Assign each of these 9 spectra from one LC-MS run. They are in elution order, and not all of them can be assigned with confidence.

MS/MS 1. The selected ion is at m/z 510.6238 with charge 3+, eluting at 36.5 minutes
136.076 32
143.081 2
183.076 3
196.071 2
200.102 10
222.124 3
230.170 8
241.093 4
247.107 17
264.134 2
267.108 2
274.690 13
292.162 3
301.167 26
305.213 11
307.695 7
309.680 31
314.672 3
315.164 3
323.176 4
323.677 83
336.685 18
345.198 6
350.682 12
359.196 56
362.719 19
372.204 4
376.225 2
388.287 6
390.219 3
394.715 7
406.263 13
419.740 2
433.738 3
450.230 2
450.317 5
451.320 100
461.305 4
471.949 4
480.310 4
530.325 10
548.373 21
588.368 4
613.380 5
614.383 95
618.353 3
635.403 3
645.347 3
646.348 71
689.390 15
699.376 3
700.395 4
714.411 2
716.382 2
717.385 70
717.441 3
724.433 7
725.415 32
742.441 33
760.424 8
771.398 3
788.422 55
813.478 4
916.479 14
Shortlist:
1. [TMTpro]-TGS[Dehydrated]NAAQYK[TMTpro] (0.85)
Calculated monoisotopic mass: 1528.8495 Da; Error: +0.1 ppm; Protein's organism: Homo sapiens; Precursor neutral mass: 1528.850 Da
Annotation: {"136.08": "immonium Y", "143.08": "int(AA)", "200.10": "int(AQ)", "241.09": "int(GS[Dehydrated]N)", "305.21": "tag ion", "307.70": "y(2)++", "406.26": "b(1)", "451.32": "y(1)", "614.38": "y(2)", "618.35": "a(4)", "646.35": "b(4)", "689.39": "a(5)", "699.38": "b(5)-H2O", "717.39": "b(5)", "724.43": "y(3)-H2O", "725.42": "y(3)-NH3", "742.44": "y(3)", "760.42": "a(6)", "771.40": "b(6)-NH3", "788.42": "b(6)", "813.48": "y(4)", "916.48": "b(7)"}

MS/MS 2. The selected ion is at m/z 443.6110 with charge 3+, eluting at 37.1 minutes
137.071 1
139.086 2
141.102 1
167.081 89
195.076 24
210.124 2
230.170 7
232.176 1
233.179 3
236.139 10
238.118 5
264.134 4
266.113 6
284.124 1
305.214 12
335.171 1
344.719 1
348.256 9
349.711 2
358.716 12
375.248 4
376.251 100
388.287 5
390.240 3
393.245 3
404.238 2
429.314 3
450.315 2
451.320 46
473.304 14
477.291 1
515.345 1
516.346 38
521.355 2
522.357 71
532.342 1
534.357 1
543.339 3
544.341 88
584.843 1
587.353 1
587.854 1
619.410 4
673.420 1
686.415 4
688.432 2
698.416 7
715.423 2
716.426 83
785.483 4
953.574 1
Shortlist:
1. [TMTpro]-APAPS[Dehydrated]PAK[TMTpro] (0.90)
Calculated monoisotopic mass: 1327.8109 Da; Error: +0.2 ppm; Protein's organism: Homo sapiens; Precursor neutral mass: 1327.811 Da
Annotation: {"139.09": "int(PS[Dehydrated]-CO)", "167.08": "int(PS[Dehydrated])", "238.12": "int(APS[Dehydrated])", "264.13": "int(PS[Dehydrated]P)", "305.21": "tag ion", "335.17": "int(PAPS[Dehydrated])", "344.72": "y(4)++", "348.26": "a(1)", "376.25": "b(1)", "393.25": "y(5)++", "451.32": "y(1)", "473.30": "b(2)", "477.29": "y(7)++", "516.35": "a(3)", "522.36": "y(2)", "544.34": "b(3)", "619.41": "y(3)", "688.43": "y(4)", "785.48": "y(5)", "953.57": "y(7)"}

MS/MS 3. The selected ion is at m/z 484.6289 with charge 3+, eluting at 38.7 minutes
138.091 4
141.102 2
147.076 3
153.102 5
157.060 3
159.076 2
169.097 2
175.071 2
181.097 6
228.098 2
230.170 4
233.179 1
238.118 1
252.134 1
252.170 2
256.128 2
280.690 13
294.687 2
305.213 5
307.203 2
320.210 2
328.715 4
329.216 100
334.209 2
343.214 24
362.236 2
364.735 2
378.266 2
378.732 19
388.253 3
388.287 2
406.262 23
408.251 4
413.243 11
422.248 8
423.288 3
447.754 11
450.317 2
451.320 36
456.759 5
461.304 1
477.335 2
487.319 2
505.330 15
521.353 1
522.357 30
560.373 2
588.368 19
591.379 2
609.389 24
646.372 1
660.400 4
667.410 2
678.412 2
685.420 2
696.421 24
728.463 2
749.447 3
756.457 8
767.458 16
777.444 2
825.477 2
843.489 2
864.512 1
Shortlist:
1. [TMTpro]-TVT[Dehydrated]PASSAK[TMTpro] (0.90)
Calculated monoisotopic mass: 1450.8641 Da; Error: +0.5 ppm; Protein's organism: Homo sapiens; Precursor neutral mass: 1450.865 Da
Annotation: {"141.10": "int(PA-CO)", "147.08": "int(SS-CO)", "153.10": "int(T[Dehydrated]P-CO)", "157.06": "int(SS-H2O)", "159.08": "int(AS)", "169.10": "int(PA)", "175.07": "int(SS)", "181.10": "int(T[Dehydrated]P)", "238.12": "int(PAS-H2O)", "252.13": "int(T[Dehydrated]PA)", "256.13": "int(PAS)", "305.21": "tag ion", "378.27": "a(1)", "406.26": "b(1)", "451.32": "y(1)", "477.34": "a(2)", "487.32": "b(2)-H2O", "505.33": "b(2)", "522.36": "y(2)", "560.37": "a(3)", "588.37": "b(3)", "591.38": "y(3)-H2O", "609.39": "y(3)", "667.41": "b(4)-H2O", "678.41": "y(4)-H2O", "685.42": "b(4)", "696.42": "y(4)", "728.46": "a(5)", "749.45": "y(5)-H2O", "756.46": "b(5)", "767.46": "y(5)", "825.48": "b(6)-H2O", "843.49": "b(6)", "864.51": "y(6)"}

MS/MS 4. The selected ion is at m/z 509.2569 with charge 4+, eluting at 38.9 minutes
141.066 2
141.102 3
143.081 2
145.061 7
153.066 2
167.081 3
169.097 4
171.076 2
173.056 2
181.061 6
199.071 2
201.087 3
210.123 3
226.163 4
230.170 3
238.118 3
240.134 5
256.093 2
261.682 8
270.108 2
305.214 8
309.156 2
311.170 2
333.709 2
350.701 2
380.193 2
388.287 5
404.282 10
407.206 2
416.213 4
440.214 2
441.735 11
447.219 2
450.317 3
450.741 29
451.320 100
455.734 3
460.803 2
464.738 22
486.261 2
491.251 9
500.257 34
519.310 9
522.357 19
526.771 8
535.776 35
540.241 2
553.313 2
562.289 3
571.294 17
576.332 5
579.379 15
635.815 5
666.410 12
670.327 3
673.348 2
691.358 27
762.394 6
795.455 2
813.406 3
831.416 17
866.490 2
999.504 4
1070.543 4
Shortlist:
1. [TMTpro]-VN[Deamidated]GDAS[Phospho]PAAAESGAK[TMTpro] (0.90)
Calculated monoisotopic mass: 2032.9964 Da; Error: +1.0 ppm; Protein's organism: Homo sapiens; Precursor neutral mass: 2032.998 Da
Annotation: {"141.10": "int(PA-CO)", "143.08": "int(AA)", "145.06": "int(SG)", "169.10": "int(PA)", "173.06": "int(N[Deamidated]G)", "201.09": "int(AE)", "226.16": "y(1)++", "240.13": "int(PAA)", "261.68": "y(2)++", "305.21": "tag ion", "311.17": "int(PAAA)", "333.71": "y(4)++", "404.28": "b(1)", "440.21": "int(PAAAE)", "451.32": "y(1)", "519.31": "b(2)", "522.36": "y(2)", "553.31": "y(9)++", "576.33": "b(3)", "579.38": "y(3)", "666.41": "y(4)", "673.35": "b(4)-H2O", "691.36": "b(4)", "762.39": "b(5)", "795.46": "y(5)", "831.42": "b(6)-H3PO4", "866.49": "y(6)", "999.50": "b(8)-H3PO4", "1070.54": "b(9)-H3PO4"}

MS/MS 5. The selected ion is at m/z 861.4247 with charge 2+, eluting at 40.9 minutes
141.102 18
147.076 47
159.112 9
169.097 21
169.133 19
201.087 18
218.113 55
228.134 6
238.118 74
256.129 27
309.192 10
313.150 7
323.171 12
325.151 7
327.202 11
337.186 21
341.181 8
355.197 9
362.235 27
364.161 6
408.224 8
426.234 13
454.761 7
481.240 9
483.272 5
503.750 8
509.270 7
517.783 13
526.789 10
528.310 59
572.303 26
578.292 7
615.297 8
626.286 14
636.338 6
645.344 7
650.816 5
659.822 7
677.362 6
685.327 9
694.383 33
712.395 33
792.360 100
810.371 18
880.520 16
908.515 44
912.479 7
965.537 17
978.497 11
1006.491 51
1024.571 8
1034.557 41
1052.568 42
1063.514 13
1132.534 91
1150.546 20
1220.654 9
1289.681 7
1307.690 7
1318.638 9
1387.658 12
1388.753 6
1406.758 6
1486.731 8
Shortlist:
1. [TMTpro]-GPS[Phospho]PSPVGSPASVAQ (0.99)
Calculated monoisotopic mass: 1720.8358 Da; Error: -0.5 ppm; Protein's organism: Homo sapiens; Precursor neutral mass: 1720.835 Da
Annotation: {"141.10": "int(PA-CO)", "147.08": "y(1)", "169.10": "int(PA)", "201.09": "y(2)-NH3", "218.11": "y(2)", "238.12": "int(SPA-H2O)", "256.13": "int(SPA)", "313.15": "int(GSPA)", "341.18": "int(SPVG)", "355.20": "int(PASV)", "362.24": "b(1)", "426.23": "int(PASVA)", "509.27": "int(PVGSPA)", "528.31": "b(3)-H3PO4", "572.30": "y(6)", "626.29": "b(3)", "712.40": "b(5)-H3PO4", "792.36": "b(5)-H2O", "810.37": "b(5)", "908.52": "b(7)-H3PO4", "912.48": "y(10)", "965.54": "b(8)-H3PO4", "978.50": "a(7)", "1006.49": "b(7)", "1052.57": "b(9)-H3PO4", "1063.51": "b(8)", "1132.53": "b(9)-H2O", "1150.55": "b(9)", "1220.65": "b(11)-H3PO4", "1307.69": "b(12)-H3PO4", "1318.64": "b(11)", "1387.66": "b(12)-H2O", "1406.76": "b(13)-H3PO4", "1486.73": "b(13)-H2O"}

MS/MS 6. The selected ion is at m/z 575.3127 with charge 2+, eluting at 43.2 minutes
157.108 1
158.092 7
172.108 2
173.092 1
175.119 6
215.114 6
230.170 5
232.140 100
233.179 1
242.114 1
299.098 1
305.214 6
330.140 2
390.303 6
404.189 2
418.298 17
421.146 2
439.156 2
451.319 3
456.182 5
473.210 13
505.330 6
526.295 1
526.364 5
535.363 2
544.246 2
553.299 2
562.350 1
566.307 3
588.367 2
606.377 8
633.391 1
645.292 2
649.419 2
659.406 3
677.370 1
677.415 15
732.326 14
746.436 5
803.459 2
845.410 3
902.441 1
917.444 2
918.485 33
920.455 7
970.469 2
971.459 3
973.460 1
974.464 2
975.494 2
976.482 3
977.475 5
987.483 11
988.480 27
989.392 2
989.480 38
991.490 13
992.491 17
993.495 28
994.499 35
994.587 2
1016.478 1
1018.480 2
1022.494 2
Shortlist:
1. [TMTpro]-ISTAS[Dehydrated]GDGR (0.90)
Calculated monoisotopic mass: 1148.6110 Da; Error: -0.2 ppm; Protein's organism: Homo sapiens; Precursor neutral mass: 1148.611 Da
Annotation: {"157.11": "y(1)-H2O", "158.09": "y(1)-NH3", "173.09": "int(TA)", "175.12": "y(1)", "215.11": "y(2)-NH3", "232.14": "y(2)", "242.11": "int(TAS[Dehydrated])", "299.10": "int(S[Dehydrated]GDG)", "305.21": "tag ion", "330.14": "y(3)-NH3", "390.30": "a(1)", "404.19": "y(4)", "418.30": "b(1)", "456.18": "y(5)-NH3", "473.21": "y(5)", "505.33": "b(2)", "544.25": "y(6)", "566.31": "p-H2O++", "588.37": "b(3)-H2O", "606.38": "b(3)", "645.29": "y(7)", "649.42": "a(4)", "659.41": "b(4)-H2O", "677.42": "b(4)", "732.33": "y(8)", "746.44": "b(5)", "803.46": "b(6)", "918.49": "b(7)"}

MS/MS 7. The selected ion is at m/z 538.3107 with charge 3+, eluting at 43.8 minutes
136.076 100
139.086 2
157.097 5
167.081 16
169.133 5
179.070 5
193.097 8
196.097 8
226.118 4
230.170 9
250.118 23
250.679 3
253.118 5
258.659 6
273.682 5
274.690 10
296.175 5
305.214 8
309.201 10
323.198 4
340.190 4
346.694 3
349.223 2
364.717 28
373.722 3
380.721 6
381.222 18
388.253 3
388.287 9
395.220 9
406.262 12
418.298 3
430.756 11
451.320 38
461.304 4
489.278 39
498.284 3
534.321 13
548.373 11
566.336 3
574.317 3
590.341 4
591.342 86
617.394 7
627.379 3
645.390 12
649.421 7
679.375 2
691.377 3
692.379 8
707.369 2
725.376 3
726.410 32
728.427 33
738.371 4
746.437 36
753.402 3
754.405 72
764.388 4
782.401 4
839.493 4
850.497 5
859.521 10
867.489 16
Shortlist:
1. [TMTpro]-TQGYLES[Dehydrated]PK[TMTpro] (0.90)
Calculated monoisotopic mass: 1611.9118 Da; Error: -0.9 ppm; Protein's organism: Homo sapiens; Precursor neutral mass: 1611.910 Da
Annotation: {"136.08": "immonium Y", "139.09": "int(S[Dehydrated]P-CO)", "167.08": "int(S[Dehydrated]P)", "274.69": "y(2)++", "305.21": "tag ion", "309.20": "y(3)++", "364.72": "y(4)-H2O++", "373.72": "y(4)++", "406.26": "b(1)", "451.32": "y(1)", "534.32": "b(2)", "548.37": "y(2)", "574.32": "b(3)-NH3", "591.34": "b(3)", "617.39": "y(3)", "726.41": "a(4)", "728.43": "y(4)-H2O", "746.44": "y(4)", "754.41": "b(4)", "839.49": "a(5)", "859.52": "y(5)", "867.49": "b(5)"}

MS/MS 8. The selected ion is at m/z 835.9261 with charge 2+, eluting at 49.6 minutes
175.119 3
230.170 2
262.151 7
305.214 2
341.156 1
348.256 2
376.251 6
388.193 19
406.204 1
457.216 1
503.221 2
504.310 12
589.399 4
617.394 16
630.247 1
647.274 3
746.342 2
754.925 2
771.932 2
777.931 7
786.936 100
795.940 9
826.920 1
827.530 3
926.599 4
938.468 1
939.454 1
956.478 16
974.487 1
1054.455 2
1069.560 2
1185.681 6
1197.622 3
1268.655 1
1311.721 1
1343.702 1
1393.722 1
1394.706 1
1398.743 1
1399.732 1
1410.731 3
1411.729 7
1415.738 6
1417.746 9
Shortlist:
1. [TMTpro]-AQIPIVGSN[Deamidated]GS[Phospho]SR (0.75)
Precursor neutral mass: 1669.838 Da
Annotation: {"175.12": "y(1)", "262.15": "y(2)", "305.21": "tag ion", "348.26": "a(1)", "376.25": "b(1)", "388.19": "y(4)-H3PO4", "503.22": "y(5)-H3PO4", "504.31": "b(2)", "589.40": "a(3)", "617.39": "b(3)", "647.27": "y(7)-H3PO4", "746.34": "y(8)-H3PO4", "786.94": "p-H3PO4++", "826.92": "p-H2O++", "827.53": "b(5)", "926.60": "b(6)", "956.48": "y(10)-H3PO4", "1054.46": "y(10)", "1069.56": "y(11)-H3PO4", "1185.68": "b(9)", "1197.62": "y(12)-H3PO4", "1311.72": "b(11)-H3PO4", "1398.74": "b(12)-H3PO4"}

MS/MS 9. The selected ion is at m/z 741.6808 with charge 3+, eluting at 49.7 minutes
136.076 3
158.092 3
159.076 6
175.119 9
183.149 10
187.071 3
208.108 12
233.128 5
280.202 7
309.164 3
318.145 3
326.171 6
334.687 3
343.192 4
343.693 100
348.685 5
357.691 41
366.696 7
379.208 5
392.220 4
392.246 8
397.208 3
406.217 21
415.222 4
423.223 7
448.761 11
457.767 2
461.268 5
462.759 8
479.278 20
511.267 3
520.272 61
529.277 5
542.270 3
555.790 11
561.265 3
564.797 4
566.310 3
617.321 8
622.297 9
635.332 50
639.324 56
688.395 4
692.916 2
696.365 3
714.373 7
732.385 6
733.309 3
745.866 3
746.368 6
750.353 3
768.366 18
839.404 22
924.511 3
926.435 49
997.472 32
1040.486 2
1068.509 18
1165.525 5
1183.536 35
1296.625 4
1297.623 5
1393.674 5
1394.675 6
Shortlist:
1. [TMTpro]-SSSS[Phospho]PPIDAASAEPYGFR (0.98)
Calculated monoisotopic mass: 2222.0217 Da; Error: -0.5 ppm; Protein's organism: Homo sapiens; Precursor neutral mass: 2222.021 Da
Annotation: {"136.08": "immonium Y", "158.09": "y(1)-NH3", "159.08": "int(AS)", "175.12": "y(1)", "187.07": "int(DA)", "318.15": "int(PYG)", "326.17": "int(PID)", "379.21": "y(3)", "392.25": "b(1)", "397.21": "int(PIDA)", "423.22": "int(PPID)", "461.27": "b(2)-H2O", "479.28": "b(2)", "542.27": "y(4)", "566.31": "b(3)", "622.30": "y(5)-NH3", "635.33": "b(4)-H3PO4", "639.32": "y(5)", "732.39": "b(5)-H3PO4", "733.31": "b(4)", "745.87": "y(14)++", "750.35": "y(6)-H2O", "768.37": "y(6)", "839.40": "y(7)", "926.44": "y(8)", "997.47": "y(9)", "1068.51": "y(10)", "1165.53": "y(11)-H2O", "1183.54": "y(11)", "1296.63": "y(12)", "1297.62": "y(12) iso1", "1393.67": "y(13)", "1394.68": "y(13) iso1"}

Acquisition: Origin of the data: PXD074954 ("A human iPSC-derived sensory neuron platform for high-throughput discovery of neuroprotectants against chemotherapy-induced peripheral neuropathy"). The specimen is from Homo sapiens. Cleaved with trypsin. Run on Orbitrap Ascend, fragmented with HCD.